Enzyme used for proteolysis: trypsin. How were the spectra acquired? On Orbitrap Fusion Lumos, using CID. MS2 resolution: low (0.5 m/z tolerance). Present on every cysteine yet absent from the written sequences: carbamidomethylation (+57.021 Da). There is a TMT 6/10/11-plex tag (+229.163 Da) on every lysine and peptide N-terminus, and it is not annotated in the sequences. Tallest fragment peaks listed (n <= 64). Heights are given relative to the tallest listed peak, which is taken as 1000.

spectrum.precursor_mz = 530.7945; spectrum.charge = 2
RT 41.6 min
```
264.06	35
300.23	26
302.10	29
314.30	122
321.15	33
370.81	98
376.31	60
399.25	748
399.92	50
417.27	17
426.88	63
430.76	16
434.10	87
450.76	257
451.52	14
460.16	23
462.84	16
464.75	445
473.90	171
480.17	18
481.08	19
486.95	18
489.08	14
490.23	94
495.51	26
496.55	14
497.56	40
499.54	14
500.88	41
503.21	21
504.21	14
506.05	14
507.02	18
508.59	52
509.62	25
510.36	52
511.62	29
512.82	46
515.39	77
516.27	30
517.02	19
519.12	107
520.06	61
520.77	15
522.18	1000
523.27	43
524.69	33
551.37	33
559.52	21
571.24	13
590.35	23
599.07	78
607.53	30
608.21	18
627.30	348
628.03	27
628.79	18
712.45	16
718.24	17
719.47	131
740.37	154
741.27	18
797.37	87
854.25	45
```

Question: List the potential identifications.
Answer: LFHLGMN - 0.99

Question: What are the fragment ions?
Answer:
264.06	y2
321.15	y3
434.10	y4
490.23	b2
627.30	b3
740.37	b4
370.81	b4^2+
797.37	b5
399.25	b5^2+
464.75	b6^2+
522.18	p-H2O^2+
741.27	b4 iso1

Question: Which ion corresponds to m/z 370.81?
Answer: m/z 370.81 corresponds to b4^2+, i.e. the first 4 residues (LFHL), charge 2+.

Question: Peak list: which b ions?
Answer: b2, b3, b4, b5 and b6.